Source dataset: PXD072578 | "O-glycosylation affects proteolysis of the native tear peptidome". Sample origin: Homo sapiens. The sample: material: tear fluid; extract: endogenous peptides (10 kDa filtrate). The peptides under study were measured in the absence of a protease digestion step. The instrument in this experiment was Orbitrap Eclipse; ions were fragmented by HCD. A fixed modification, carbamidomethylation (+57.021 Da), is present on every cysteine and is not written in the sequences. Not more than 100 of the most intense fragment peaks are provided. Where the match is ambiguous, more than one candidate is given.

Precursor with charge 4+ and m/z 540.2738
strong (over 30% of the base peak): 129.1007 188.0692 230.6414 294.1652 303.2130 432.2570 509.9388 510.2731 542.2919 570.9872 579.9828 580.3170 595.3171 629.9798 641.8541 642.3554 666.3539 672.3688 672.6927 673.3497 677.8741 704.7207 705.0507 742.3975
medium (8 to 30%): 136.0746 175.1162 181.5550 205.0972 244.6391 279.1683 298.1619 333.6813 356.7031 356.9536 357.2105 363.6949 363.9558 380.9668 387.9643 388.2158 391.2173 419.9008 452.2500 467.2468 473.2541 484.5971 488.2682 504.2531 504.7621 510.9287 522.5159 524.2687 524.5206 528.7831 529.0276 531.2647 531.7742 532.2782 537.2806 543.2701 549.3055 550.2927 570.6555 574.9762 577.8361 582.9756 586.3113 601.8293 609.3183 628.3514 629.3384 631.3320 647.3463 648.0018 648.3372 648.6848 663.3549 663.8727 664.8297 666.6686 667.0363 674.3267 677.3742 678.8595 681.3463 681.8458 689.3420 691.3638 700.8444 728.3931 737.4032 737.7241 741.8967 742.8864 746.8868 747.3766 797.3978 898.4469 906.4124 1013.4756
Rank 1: AAKMEVKKCVDTMAYEKR, 99%
Modifications: only the fixed ones; Theoretical neutral mass: 2157.0745 Da; Bonds covered: 12 of 17; Order taken from the database: A2-K3, M4-E5, V6-K7, K8-V10
Annotation:
175.1162: y1
303.2130: y2
432.2570: y3
595.3171: y4
298.1619: y4++
666.3539: y5
333.6813: y5++
797.3978: y6
898.4469: y7
1013.4756: y8
700.8444: y11++
629.9798: y15+++
522.5159: y17++++
531.2647: b5
681.3463: b12++
648.3372: y5-H2O
136.0746: imm(Y)
681.8458: b12++ isotope